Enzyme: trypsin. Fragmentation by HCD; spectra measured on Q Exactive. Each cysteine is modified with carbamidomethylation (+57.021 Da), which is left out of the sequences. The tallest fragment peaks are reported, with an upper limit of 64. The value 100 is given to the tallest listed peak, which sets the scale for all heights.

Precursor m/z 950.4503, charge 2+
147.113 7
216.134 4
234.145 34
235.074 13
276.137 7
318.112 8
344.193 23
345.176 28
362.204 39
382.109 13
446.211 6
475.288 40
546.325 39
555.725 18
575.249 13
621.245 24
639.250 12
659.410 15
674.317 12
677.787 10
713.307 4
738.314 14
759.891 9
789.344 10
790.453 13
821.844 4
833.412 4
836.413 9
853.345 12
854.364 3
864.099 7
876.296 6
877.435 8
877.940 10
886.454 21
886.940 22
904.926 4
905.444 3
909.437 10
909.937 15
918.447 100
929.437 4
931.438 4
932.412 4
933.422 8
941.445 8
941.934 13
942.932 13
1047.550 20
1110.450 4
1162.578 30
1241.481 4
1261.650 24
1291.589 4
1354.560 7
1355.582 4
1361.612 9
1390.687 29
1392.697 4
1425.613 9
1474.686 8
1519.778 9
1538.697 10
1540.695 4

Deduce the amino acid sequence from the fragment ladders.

The precursor sits at m/z 950.4503 with charge 2+, so the neutral mass is 1898.886 Da.

y ladder from the C-terminus, baseline water + proton = 19.018:
y1 147.113: +128.095 = K
y2 234.145: +87.032 = S
y3 362.204: +128.059 = Q
y4 475.288: +113.084 = L/I
y5 546.325: +71.037 = A
y6 659.410: +113.085 = L/I
y7 790.453: +131.043 = M
y9 1047.550: +257.097 = possibly A + W, or C(+57.02) + P, or E + Q
y10 1162.578: +115.028 = D
y11 1261.650: +99.072 = V
y12 1390.687: +129.037 = E
Step from the last y ion to MH+: 509.21 = residues not identified by this step

b series, read from the N-terminus, beginning at a proton (1.007):
b2 235.074: +234.067 = possibly M(+15.99) + S
b3 382.109: +147.035 = M(+15.99)
b5 639.250: +257.141 = possibly E + K, or R + T
b6 738.314: +99.064 = V
b7 853.345: +115.031 = D
b9 1110.450: +257.105 = possibly A + W, or E + Q
b10 1241.481: +131.031 = M
b11 1354.560: +113.079 = L/I
b12 1425.613: +71.053 = A
b13 1538.697: +113.084 = L/I
Beyond the last b ion, up to the whole peptide (MH+, less water): 343.19 = residues not identified by this step

b 382.109 plus y 1390.687 differs from the neutral mass plus two protons by 128.10 = K

Together the steps give {234.067}M(+15.99)KEVD{257.105}MLALQSK, with each open stretch written as its mass. L = Leu or Ile.

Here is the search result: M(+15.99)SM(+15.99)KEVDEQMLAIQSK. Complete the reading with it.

M(+15.99)S weighs 234.067, for the gap of 234.067.
EQ weighs 257.101, for the gap of 257.105.
Calculated mass 1898.879 Da; observed 1898.886 Da.

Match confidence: 99%
Peak labels:
147.11: y1
216.13: y2-H2O
234.15: y2
235.07: b2
276.14: internal M(+15.99)K
318.11: b3-CH4SO
344.19: y3-H2O
345.18: y3-NH3
362.20: y3
382.11: b3
475.29: y4
546.33: y5
555.73: b9(2+)
575.25: b5-CH4SO
621.25: b10(2+)
639.25: b5
659.41: y6
674.32: b6-CH4SO
677.79: b11(2+)
713.31: b12(2+)
738.31: b6
759.89: y13(2+)
789.34: b7-CH4SO
790.45: y7
833.41: y14(2+)
853.35: b7
918.45: parent-CH4SO(2+)
941.45: parent-H2O(2+)
941.93: parent-NH3(2+)
1047.55: y9
1110.45: b9
1162.58: y10
1241.48: b10
1261.65: y11
1354.56: b11
1361.61: b12-CH4SO
1390.69: y12
1425.61: b12
1474.69: b13-CH4SO
1538.70: b13